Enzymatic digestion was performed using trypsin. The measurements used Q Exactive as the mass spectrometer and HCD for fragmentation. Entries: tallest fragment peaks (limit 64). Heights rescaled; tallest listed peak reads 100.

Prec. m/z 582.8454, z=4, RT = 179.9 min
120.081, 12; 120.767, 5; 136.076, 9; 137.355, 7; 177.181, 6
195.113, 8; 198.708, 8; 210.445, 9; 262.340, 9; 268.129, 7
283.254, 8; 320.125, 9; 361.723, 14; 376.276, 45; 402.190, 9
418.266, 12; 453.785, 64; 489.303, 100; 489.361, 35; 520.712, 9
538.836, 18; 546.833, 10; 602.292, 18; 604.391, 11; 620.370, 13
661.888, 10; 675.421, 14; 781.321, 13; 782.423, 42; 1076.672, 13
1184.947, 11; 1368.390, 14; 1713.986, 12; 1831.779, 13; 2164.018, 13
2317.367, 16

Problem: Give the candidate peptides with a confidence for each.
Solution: (tmt)-LIHELAAVYTEAIADIK(tmt) (secure)

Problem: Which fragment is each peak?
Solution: 489.303 = b7 2+ | 453.785 = b6 2+ | 376.276 = y1 | 489.361 = y2 | 538.836 = b8 2+ | 675.421 = y4 | 361.723 = b4 2+ | 620.370 = b9 2+ | 1076.672 = b8 | 418.266 = b5 2+ | 604.391 = y3 | 661.888 = b10-H2O 2+ | 136.076 = Y immonium

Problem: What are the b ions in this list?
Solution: b4, b5, b6, b7, b8 and b9.

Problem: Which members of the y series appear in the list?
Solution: y1, y2, y3 and y4.

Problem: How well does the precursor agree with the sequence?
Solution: The calculated m/z is 582.8449, so the error is +0.8 ppm.

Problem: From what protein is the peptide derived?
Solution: Symplekin (SYMPK, Q92797), residues 804 to 820.